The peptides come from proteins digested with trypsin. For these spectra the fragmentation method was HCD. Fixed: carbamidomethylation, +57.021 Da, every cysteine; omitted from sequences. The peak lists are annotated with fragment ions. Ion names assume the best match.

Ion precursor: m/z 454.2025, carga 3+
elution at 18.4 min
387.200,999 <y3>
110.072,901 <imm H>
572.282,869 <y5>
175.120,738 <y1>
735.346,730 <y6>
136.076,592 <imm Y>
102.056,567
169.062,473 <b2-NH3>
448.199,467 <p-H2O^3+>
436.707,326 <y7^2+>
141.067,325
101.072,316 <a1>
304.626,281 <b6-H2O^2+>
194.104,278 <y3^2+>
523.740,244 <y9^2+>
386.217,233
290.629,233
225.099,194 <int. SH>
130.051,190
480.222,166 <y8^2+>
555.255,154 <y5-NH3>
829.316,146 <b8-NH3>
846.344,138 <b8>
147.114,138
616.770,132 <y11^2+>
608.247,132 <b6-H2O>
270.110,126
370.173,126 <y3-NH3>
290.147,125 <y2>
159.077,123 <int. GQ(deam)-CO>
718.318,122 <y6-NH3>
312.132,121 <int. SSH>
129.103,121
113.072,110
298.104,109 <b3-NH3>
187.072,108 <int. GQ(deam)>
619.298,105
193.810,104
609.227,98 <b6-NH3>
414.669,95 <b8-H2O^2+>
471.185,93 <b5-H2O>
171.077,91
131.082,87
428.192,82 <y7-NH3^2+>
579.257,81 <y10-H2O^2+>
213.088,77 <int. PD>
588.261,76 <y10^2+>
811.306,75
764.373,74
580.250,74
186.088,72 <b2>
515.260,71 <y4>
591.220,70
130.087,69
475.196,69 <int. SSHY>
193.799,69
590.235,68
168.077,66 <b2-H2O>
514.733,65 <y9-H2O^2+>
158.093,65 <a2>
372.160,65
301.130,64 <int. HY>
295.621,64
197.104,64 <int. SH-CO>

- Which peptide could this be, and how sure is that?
  QGQ(deam)SSHYGQPDR 0.99